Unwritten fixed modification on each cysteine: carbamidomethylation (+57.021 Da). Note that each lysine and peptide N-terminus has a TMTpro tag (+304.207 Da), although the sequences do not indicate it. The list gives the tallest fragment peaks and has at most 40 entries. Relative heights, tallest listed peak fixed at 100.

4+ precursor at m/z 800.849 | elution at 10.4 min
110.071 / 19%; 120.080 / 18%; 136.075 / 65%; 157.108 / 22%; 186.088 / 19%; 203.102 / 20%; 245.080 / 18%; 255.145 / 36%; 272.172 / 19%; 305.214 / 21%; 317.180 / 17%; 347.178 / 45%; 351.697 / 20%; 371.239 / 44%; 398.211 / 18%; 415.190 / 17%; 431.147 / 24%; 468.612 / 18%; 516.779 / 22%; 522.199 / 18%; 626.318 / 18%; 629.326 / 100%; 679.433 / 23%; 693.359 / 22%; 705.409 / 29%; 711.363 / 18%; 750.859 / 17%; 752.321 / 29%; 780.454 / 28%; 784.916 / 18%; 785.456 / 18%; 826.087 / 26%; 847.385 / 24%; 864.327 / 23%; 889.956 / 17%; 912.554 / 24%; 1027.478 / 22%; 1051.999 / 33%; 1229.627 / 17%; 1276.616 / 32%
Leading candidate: GDFSGQMYETTEDCPSIMEQFHMR
Estimated confidence: 0.60
Fragment ions: y6 847.385, b4 711.363, b7 1027.478, y1-H2O 157.108, y6-H2O 2+ 415.190, b4-H2O 693.359, Imm-H 110.071, Imm-F 120.080, Imm-Y 136.075, cleaved tag 305.214

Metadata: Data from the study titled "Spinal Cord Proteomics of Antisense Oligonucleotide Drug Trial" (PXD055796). Derived from Homo sapiens. Recorded for this sample: run type: fraction series; material: spinal cord tissue; extract: high-pH reversed-phase peptide fraction; fraction: 57. Protease: trypsin. The measurements used Orbitrap Astral as the mass spectrometer and HCD for fragmentation.